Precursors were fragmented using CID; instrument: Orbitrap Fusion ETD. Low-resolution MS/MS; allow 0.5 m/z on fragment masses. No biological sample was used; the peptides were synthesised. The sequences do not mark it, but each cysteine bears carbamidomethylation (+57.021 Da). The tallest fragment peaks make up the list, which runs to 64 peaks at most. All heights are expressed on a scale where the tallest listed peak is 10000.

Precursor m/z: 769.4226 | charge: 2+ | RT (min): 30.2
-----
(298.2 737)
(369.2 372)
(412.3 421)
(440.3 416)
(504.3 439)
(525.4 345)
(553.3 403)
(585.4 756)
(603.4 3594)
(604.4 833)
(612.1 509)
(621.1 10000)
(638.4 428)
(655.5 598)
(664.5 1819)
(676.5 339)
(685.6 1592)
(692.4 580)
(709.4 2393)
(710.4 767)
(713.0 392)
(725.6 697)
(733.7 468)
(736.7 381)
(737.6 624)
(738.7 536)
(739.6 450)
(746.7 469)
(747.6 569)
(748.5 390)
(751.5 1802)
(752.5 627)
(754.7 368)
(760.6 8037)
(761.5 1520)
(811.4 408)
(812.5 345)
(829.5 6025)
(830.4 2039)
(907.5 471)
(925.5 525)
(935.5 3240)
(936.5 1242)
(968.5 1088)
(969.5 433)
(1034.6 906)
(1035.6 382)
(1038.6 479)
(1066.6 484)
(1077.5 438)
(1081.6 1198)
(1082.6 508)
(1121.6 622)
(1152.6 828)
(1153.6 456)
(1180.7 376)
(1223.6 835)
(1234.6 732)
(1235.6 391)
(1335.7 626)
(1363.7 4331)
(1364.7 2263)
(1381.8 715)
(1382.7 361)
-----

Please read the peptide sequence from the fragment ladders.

Precursor (2+) at m/z 769.4226: neutral mass 1536.831 Da.

y ladder from the C-terminus, baseline water + proton = 19.018:
y(n) 504.3: +485.3 = a stretch that the mass alone does not identify
y(n) 603.4: +99.1 = V
y(n) 829.5: +226.1 = perhaps E + P, or L/I + L/I (order unknown)
Subtract the last y ion from the whole peptide (MH+): 708.3 = a stretch that the mass alone does not identify

b series from the N-terminal end, starting value H+ (1.007):
b(n) 298.2: +297.2 = perhaps C(+57.02) + H (order unknown)
b(n) 369.2: +71.0 = A
b(n) 440.3: +71.1 = A
b(n) 553.3: +113.0 = L/I
b(n) 709.4: +156.1 = R
b(n) 935.5: +226.1 = perhaps E + P, or L/I + L/I (order unknown)
b(n) 1034.6: +99.1 = V
b(n) 1121.6: +87.0 = S
b(n) 1234.6: +113.0 = L/I
b(n) 1363.7: +129.1 = E
From the last b ion to the whole peptide (MH+ - H2O): 156.1 = R

The steps fix <gap 297.2>AALR<gap 226.1>VSLER, where a mass stands for residues that they leave open. Read L as L or I.

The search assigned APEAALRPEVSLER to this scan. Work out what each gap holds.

Gap 297.2 -> APE (297.132)
Gap 226.1 -> PE (226.095)
The peptide's calculated mass is 1536.826 Da.

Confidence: confident
Matched peaks: 621.1 [y11²⁺], 760.6 [p-H2O²⁺], 829.5 [y7], 1363.7 [b13], 603.4 [y5], 935.5 [b9], 709.4 [b7], 1364.7 [b13+i], 830.4 [y7+i], 685.6 [y12²⁺], 936.5 [b9+i], 1081.6 [y9-NH3], 968.5 [y8-NH3], 1034.6 [b10], 1223.6 [y11-NH3], 604.4 [y5+i], 1152.6 [y10-NH3], 710.4 [b7+i], 298.2 [b3], 1234.6 [b12], 1335.7 [a13], 1121.6 [b11], 692.4 [b7-NH3], 1082.6 [y9-NH3+i], 1153.6 [y10-NH3+i], 504.3 [y4], 969.5 [y8-NH3+i], 412.3 [a5], 440.3 [b5], 811.4 [y7-H2O], 553.3 [b6], 1235.6 [b12+i], 1035.6 [b10+i], 369.2 [b4], 525.4 [a6]